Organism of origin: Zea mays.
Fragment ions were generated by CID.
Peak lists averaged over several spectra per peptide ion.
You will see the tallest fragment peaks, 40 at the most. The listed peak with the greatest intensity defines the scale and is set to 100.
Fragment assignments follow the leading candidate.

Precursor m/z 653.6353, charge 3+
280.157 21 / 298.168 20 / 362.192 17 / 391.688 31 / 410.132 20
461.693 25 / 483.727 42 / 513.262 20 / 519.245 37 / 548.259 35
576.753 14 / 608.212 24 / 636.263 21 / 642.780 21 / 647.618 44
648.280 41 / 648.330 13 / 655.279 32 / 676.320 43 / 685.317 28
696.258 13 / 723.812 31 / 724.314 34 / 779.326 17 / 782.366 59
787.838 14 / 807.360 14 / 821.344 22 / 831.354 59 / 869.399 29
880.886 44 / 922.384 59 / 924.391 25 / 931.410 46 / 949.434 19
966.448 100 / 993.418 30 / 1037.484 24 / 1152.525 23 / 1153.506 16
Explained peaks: 966.448 = y9 | 922.384 = b8 | 782.366 = y7 | 831.354 = y15^2+ | 931.410 = y17^2+ | 647.618 = precursor-H2O^3+ | 880.886 = y16^2+ | 676.320 = b6 | 483.727 = y9^2+ | 519.245 = y10^2+ | 548.259 = y5 | 724.314 = y13^2+ isotope | 391.688 = y7^2+ | 723.812 = y13^2+ | 993.418 = b9 | 869.399 = y8 | 685.317 = y6 | 1037.484 = y10 | 636.263 = PHGETN internal | 513.262 = b5 | 410.132 = YMD internal | 779.326 = y14-NH3^2+ | 576.753 = y11^2+ | 807.360 = b7 | 787.838 = y14^2+ | 648.330 = a6
Match: PTVSQYMDAPSPHGETNK
Confidence in the match: confident, 99%
Modifications: none | Monoisotopic mass: 1957.8840 Da | Matched intensity: 74% | Bond coverage: 13 of 17